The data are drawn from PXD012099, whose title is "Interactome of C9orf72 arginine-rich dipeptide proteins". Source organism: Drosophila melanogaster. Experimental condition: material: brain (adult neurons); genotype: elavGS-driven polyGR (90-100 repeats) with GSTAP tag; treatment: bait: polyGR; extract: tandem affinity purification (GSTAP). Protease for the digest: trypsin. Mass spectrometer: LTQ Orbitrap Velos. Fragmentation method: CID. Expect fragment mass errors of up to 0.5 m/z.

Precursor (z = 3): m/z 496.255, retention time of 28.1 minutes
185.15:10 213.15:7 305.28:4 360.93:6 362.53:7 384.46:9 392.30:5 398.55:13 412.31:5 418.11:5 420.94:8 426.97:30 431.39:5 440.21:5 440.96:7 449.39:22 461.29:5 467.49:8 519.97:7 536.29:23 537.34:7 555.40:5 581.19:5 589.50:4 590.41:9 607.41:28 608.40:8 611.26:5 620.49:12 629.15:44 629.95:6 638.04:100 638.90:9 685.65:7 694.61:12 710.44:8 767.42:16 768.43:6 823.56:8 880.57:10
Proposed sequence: VISH[Carbamidomethyl]ASDLQSSASK
Confidence: speculative
Next best: VISHASD[Carbamidomethyl]LQSSASK (speculative)
Assigned peaks (best match):
185.15	a(2)
213.15	b(2)
305.28	y(3)
360.93	y(7)^2
384.46	b(7)^2
392.30	y(4)
440.96	b(8)^2
461.29	y(5)-H2O
589.50	y(6)-H2O
590.41	y(6)-NH3
607.41	y(6)
608.40	y(6) 13C
629.15	y(12)-H2O^2
638.04	y(12)^2
694.61	y(13)^2
767.42	b(7)
768.43	b(7) 13C
880.57	b(8)